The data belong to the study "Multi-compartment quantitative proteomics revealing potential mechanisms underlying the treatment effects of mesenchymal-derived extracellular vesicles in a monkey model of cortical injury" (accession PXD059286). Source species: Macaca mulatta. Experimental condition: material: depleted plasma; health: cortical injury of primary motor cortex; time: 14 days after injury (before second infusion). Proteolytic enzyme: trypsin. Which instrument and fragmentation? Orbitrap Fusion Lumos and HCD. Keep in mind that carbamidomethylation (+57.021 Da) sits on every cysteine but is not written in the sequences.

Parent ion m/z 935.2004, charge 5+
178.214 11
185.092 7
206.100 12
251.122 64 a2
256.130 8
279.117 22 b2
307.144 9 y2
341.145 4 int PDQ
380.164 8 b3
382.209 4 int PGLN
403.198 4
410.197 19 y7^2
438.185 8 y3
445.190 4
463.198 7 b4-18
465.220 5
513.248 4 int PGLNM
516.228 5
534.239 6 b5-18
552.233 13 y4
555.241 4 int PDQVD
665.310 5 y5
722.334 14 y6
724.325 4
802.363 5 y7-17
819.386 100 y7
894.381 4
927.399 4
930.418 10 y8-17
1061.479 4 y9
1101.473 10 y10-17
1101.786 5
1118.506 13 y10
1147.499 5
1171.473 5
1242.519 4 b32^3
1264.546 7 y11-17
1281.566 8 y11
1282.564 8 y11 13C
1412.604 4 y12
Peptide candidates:
- MFTTAPDQVDKEDEDFQESNKMHSMNGFMYGNQPGLNMCK, 90%
Modifications: only the fixed ones; Formula: C196H295N53O68S6; Theoretical neutral mass: 4670.9579 Da; Precursor mass error: +1.6 ppm; Backbone bonds with an ion: 13 of 39; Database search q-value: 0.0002